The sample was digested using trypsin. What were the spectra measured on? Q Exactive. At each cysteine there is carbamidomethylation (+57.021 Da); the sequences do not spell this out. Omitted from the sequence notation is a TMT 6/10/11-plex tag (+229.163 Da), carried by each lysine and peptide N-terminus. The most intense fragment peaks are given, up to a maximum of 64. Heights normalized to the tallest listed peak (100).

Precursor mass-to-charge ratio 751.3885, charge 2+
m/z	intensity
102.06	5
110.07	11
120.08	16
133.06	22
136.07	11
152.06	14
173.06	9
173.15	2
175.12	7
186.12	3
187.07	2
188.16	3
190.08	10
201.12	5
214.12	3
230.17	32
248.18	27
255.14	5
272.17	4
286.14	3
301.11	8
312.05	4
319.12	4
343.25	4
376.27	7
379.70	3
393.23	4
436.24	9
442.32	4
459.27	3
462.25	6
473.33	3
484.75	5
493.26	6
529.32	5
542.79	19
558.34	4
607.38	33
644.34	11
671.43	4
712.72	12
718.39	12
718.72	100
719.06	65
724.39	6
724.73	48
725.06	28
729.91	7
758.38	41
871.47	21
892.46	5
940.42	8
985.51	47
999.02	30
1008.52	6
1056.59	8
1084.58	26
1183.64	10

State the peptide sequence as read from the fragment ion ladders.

From precursor m/z 751.3885 and charge 2+, the neutral mass comes to 1500.762 Da.

y ladder from the C-terminus, baseline water + proton = 19.018:
y1 133.06: +114.04 = N
y2 190.08: +57.02 = G
y3 319.12: +129.04 = E
Last y ion to MH+: 1182.65 = a gap, not read here

Here is the b series, read from the N-terminus and starting from a proton (1.007):
b1 343.25: +342.24 = L/I with the terminal +229.16
b 529.32: +186.07 = a mass that would fit W, or A + D, or E + G
b 644.34: +115.02 = D
b 758.38: +114.04 = N
b 871.47: +113.09 = L/I
b 985.51: +114.04 = N
b 1084.58: +99.07 = V
b 1183.64: +99.06 = V
Delta mass, final b ion to full peptide (MH+ minus water): 300.12 = a mass that would fit H + Y, or N + W

So far the sequence reads L<186.07>DNLNVVEGN, with masses in place of the unread parts. I and L are not distinguished.

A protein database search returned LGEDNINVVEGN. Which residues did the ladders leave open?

186.07: GE, 186.064 by calculation
Its calculated mass is 1500.762 Da, and the precursor gives 1500.762.

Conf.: 99%
Ions assigned:
mz,ion
133.06,y1
190.08,y2
319.12,y3
343.25,b1
529.32,b3
644.34,b4
758.38,b5
871.47,b6
985.51,b7
1084.58,b8
1183.64,b9
173.06,y2-NH3
301.11,y3-H2O
1056.59,a8
286.14,internal VEG
102.06,imm E
230.17,whole tag